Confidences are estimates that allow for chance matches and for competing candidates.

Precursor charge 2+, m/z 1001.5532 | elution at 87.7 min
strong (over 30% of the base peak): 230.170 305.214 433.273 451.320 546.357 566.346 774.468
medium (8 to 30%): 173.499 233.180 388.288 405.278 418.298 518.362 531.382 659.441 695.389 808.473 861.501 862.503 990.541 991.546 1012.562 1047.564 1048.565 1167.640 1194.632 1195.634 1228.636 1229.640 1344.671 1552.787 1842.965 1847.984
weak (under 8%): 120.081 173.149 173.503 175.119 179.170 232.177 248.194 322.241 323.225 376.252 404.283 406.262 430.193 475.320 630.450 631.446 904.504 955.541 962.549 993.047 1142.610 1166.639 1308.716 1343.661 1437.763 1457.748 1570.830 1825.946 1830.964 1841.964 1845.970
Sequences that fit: {"[TMTpro]-QLLDSEGFLEDK[TMTpro]": "confident, 99%"}
Modifications: a TMTpro tag on the N-terminus and a TMTpro tag on K12 | Chemical formula: C77[13C]14H146N16[15N]4O29 | Calculated mass: 2001.0916 Da | Intensity explained: 64% | Backbone bonds with an ion: 11 of 11 | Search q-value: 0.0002 | Observed mass: 2001.092 Da
Ions assigned: 120.08 = immonium F, 305.21 = whole tag, 405.28 = a(1), 433.27 = b(1), 451.32 = y(1), 518.36 = a(2), 546.36 = b(2), 566.35 = y(2), 631.45 = a(3), 659.44 = b(3), 695.39 = y(3), 774.47 = b(4), 808.47 = y(4), 861.50 = b(5), 862.50 = b(5) isotope, 955.54 = y(5), 962.55 = a(6), 990.54 = b(6), 993.05 = parent-NH3++, 1012.56 = y(6), 1047.56 = b(7), 1166.64 = a(8), 1194.63 = b(8), 1195.63 = b(8) isotope, 1228.64 = y(8), 1343.66 = y(9)

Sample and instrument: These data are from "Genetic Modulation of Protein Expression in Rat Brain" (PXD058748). The sample comes from Rattus norvegicus. Sample conditions: material: whole brain. Proteins were subjected to digestion with trypsin. Spectra were recorded on Orbitrap Fusion using HCD fragmentation.